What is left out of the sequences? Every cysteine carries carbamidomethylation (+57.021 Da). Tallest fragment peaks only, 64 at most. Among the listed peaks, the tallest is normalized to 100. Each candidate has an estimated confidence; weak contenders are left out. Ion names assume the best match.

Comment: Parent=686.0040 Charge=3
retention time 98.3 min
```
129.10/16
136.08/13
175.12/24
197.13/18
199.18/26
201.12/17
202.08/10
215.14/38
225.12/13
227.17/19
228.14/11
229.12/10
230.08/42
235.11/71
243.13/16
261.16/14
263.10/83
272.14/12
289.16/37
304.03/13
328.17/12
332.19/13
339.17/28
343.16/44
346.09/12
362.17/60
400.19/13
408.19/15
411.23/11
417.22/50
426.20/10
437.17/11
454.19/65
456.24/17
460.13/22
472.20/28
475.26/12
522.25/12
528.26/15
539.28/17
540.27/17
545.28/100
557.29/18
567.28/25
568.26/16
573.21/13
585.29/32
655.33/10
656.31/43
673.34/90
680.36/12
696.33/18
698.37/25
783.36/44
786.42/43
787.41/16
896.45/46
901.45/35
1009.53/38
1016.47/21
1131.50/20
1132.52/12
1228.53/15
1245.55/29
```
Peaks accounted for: {"175.12": "y1 +R", "289.16": "y2 +N", "417.22": "y3 +Q", "545.28": "y4 +Q", "673.34": "y5 +Q", "786.42": "y6 +L", "901.45": "y7 +D", "1016.47": "y8 +D", "1131.50": "y9 +D", "1245.55": "y10 +N", "243.13": "b2 +EL", "472.20": "b4 +ND", "585.29": "b5 +I", "698.37": "b6 +L", "272.14": "y2-NH3", "400.19": "y3-NH3", "656.31": "y5-NH3", "1228.53": "y10-NH3", "225.12": "b2-H2O", "339.17": "b3-H2O", "454.19": "b4-H2O", "567.28": "b5-H2O", "568.26": "b5-NH3", "680.36": "b6-H2O", "215.14": "a2", "557.29": "a5", "199.18": "int. IL-CO", "201.12": "int. DI-CO", "202.08": "int. ND-CO", "227.17": "int. IL", "228.14": "int. LN", "229.12": "int. DI", "230.08": "int. ND", "343.16": "int. LND", "346.09": "int. DDD", "456.24": "int. LNDI", "460.13": "int. NDDD"}
Proposed peptide: ELNDILINDDDLQQQNR
Reliability: 0.99
Modified residues: none | Chemical formula: C84H138N26O34 | Precursor mass error: +1.6 ppm | Share of listed intensity explained: 63% | Bond coverage: 14 of 16 | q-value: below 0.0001 | Species: Helicobacter cinaedi | Neutral mass: 2054.990 Da | Order taken from the database: E1-L2, N3-D4

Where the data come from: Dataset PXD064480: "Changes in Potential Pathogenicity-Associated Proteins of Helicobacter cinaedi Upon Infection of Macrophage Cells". The sample originates from Helicobacter cinaedi CCUG 18818 = ATCC BAA-847. Sample conditions: strain: ATCC BAA-847. For digestion, trypsin was used. Data were collected on Q Exactive HF.